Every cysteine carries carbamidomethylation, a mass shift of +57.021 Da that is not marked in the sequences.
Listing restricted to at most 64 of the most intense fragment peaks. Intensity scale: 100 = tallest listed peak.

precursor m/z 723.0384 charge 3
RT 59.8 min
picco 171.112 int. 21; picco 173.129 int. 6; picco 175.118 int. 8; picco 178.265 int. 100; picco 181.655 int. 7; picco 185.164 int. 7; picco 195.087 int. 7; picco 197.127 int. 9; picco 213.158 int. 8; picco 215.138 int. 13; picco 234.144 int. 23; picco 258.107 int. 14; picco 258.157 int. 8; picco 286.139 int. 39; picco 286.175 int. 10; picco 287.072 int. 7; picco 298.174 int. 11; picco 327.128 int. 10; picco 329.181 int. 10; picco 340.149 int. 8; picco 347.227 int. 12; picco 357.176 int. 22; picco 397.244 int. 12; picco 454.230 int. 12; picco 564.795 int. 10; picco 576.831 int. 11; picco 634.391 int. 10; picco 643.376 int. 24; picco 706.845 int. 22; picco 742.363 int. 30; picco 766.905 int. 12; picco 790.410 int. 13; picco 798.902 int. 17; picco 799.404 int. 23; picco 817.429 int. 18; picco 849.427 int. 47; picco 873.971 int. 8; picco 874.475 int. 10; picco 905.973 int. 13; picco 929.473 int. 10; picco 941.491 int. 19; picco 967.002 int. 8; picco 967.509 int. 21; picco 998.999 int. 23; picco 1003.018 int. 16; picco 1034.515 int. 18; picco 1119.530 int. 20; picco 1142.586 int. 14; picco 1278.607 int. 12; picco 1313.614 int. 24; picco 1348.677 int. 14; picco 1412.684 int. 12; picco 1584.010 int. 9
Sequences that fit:
- VADALTLAVGHVDDM(ox)PQALSK 0.99
Error: -2.6 ppm; Share of listed intensity explained: 64%; Cleavages seen: 14 of 20; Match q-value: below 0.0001; Source protein: Hemoglobin subunit alpha (HBA, P63111); Residues: 63-83; Measured neutral mass: 2166.093 Da
Assignments:
picco 171.112 int. 21 "b_2"; picco 173.129 int. 6 "?"; picco 175.118 int. 8 "?"; picco 178.265 int. 100 "?"; picco 181.655 int. 7 "?"; picco 185.164 int. 7 "?"; picco 195.087 int. 7 "int(GH)"; picco 197.127 int. 9 "int(LT-H2O)"; picco 213.158 int. 8 "?"; picco 215.138 int. 13 "int(LT)"; picco 234.144 int. 23 "y_2"; picco 258.107 int. 14 "int(ADA)"; picco 258.157 int. 8 "?"; picco 286.139 int. 39 "b_3"; picco 286.175 int. 10 "int(ALT)"; picco 287.072 int. 7 "?"; picco 298.174 int. 11 "?"; picco 327.128 int. 10 "?"; picco 329.181 int. 10 "a_4"; picco 340.149 int. 8 "?"; picco 347.227 int. 12 "y_3"; picco 357.176 int. 22 "b_4"; picco 397.244 int. 12 "?"; picco 454.230 int. 12 "?"; picco 564.795 int. 10 "?"; picco 576.831 int. 11 "?"; picco 634.391 int. 10 "?"; picco 643.376 int. 24 "y_6"; picco 706.845 int. 22 "y_13^2+"; picco 742.363 int. 30 "y_14^2+"; picco 766.905 int. 12 "y_15-CH4SO^2+"; picco 790.410 int. 13 "y_7"; picco 798.902 int. 17 "y_15^2+"; picco 799.404 int. 23 "y_15^2+ 13C"; picco 817.429 int. 18 "y_16-CH4SO^2+"; picco 849.427 int. 47 "y_16^2+"; picco 873.971 int. 8 "y_17-CH4SO^2+"; picco 874.475 int. 10 "y_17-CH4SO^2+ 13C"; picco 905.973 int. 13 "y_17^2+"; picco 929.473 int. 10 "?"; picco 941.491 int. 19 "y_18^2+"; picco 967.002 int. 8 "y_19-CH4SO^2+"; picco 967.509 int. 21 "?"; picco 998.999 int. 23 "y_19^2+"; picco 1003.018 int. 16 "?"; picco 1034.515 int. 18 "y_20^2+"; picco 1119.530 int. 20 "y_10"; picco 1142.586 int. 14 "?"; picco 1278.607 int. 12 "?"; picco 1313.614 int. 24 "y_12"; picco 1348.677 int. 14 "y_13-CH4SO"; picco 1412.684 int. 12 "y_13"; picco 1584.010 int. 9 "?"

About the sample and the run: Putamen and entorhinal cortex patches lysed in RIPA; 5 µg protein short SDS-PAGE, in-gel trypsin digestion, peptide extraction; label-free LC-MS/MS on Orbitrap Fusion Lumos. Sample details: organism: Papio (baboon). The digesting enzyme was trypsin. Spectra from Orbitrap Fusion Lumos, fragmentation method HCD.